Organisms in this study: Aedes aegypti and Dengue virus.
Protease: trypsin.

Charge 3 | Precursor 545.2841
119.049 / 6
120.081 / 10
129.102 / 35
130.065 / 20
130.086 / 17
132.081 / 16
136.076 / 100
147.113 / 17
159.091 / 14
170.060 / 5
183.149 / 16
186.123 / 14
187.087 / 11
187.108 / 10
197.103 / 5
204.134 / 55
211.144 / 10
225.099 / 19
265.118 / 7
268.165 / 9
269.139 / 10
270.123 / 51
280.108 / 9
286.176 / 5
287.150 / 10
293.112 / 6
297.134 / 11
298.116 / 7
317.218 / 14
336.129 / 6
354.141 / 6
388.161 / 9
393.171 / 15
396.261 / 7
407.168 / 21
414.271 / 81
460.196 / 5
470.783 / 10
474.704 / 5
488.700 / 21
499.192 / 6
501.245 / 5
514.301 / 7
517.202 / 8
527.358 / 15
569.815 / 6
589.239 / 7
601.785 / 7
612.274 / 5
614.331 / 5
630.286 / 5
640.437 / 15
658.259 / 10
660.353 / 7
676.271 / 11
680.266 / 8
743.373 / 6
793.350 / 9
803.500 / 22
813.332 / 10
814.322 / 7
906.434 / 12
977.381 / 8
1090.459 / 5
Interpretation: QWYESHYLLPLGK
Probability correct: 99%
Molecular formula: C79H112N18O20 | Monoisotopic mass: 1632.8300 Da | Mass error: +0.3 ppm | Matched intensity: 75% | From protein: 40S ribosomal protein S8 (AaeL_AAEL008103, Q0IER4) | Precursor neutral mass: 1632.830 Da
Fragment matches:
129.102	y(1)-H2O+
130.086	y(1)-NH3+
136.076	Imm-Y
147.113	y(1)+
159.091	Imm-W
183.149	int. LP-CO
186.123	y(2)-H2O+
187.108	y(2)-NH3+
197.103	int. SH-CO
204.134	y(2)+
211.144	int. LP
225.099	int. SH
265.118	int. YE-CO
268.165	int. PLG
287.150	a(2)+
293.112	int. YE
297.134	b(2)-H2O+
298.116	b(2)-NH3+
317.218	y(3)+
336.129	int. ESH-H2O
354.141	int. ESH
388.161	int. SHY
396.261	y(4)-H2O+
407.168	b(6)-H2O++
414.271	y(4)+
460.196	b(3)-H2O+
470.783	y(8)++
488.700	b(7)-H2O++
501.245	int. SHYL
514.301	y(9)++
517.202	int. YESH
527.358	y(5)+
569.815	y(10)-H2O++
589.239	b(4)-H2O+
601.785	b(9)-H2O++
640.437	y(6)+
660.353	y(11)++
676.271	b(5)-H2O+
803.500	y(7)+
813.332	b(6)-H2O+
814.322	b(6)-NH3+
977.381	b(7)-NH3+
1090.459	b(8)-NH3+